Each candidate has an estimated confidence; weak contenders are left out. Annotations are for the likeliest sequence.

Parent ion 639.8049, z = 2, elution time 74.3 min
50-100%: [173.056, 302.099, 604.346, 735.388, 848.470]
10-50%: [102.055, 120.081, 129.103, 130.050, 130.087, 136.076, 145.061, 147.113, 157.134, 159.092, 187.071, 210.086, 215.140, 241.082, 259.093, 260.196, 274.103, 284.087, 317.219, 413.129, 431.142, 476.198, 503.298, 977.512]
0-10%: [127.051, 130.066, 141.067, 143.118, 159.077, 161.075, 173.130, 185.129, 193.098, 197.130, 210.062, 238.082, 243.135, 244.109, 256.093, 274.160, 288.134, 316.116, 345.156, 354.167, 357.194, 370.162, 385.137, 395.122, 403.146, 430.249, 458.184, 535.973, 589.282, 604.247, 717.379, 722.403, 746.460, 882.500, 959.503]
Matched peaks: 102.06 (immonium E) | 129.10 (y1-H2O) | 130.09 (y1-NH3) | 145.06 (a2) | 147.11 (y1) | 159.08 (int(GE-CO)) | 159.09 (immonium W) | 173.06 (b2) | 187.07 (int(GE)) | 215.14 (int(EI-CO)) | 241.08 (int(EE-H2O)) | 243.14 (int(EI)) | 244.11 (int(WG)) | 259.09 (int(EE)) | 260.20 (y2) | 274.10 (a3) | 284.09 (b3-H2O) | 288.13 (int(TW)) | 302.10 (b3) | 316.12 (int(GEE)) | 317.22 (y3) | 345.16 (int(TWG)) | 357.19 (int(WGI)) | 403.15 (a4) | 413.13 (b4-H2O) | 431.14 (b4) | 476.20 (int(MTWG)) | 503.30 (y4) | 604.35 (y5) | 717.38 (y6-H2O) | 735.39 (y6) | 848.47 (y7) | 959.50 (y8-H2O) | 977.51 (y8)
Possible peptides:
#1 DGEEIMTWGIK: 0.99
Molecular formula: C56H87N13O19S
Calculated mass: 1277.5962 Da
Backbone bonds with an ion: 9 of 10
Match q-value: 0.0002
From protein: Bifunctional carbon monoxide dehydrogenase/acetyl-CoA synthase, methyltransferase subunit (CD630_07270, Q189S6)
Residues: 55-65
Precursor neutral mass: 1277.595 Da
Residues the ladder does not order: D1-G2

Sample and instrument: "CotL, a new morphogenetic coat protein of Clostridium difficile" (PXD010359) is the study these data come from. The sample analysed here came from Clostridioides difficile 630. The study characterises CotL, a spore coat protein of Clostridioides difficile needed for assembly of the spore coat and exosporium. Shotgun proteomics of purified spores was used to identify spore proteins. Only one run, from strain 630 spores, is deposited here. Sample conditions: strain: 630; material: spores; extract: total spore proteins, urea 8 M. Proteins were digested with trypsin. Run on Q Exactive HF, fragmented with HCD.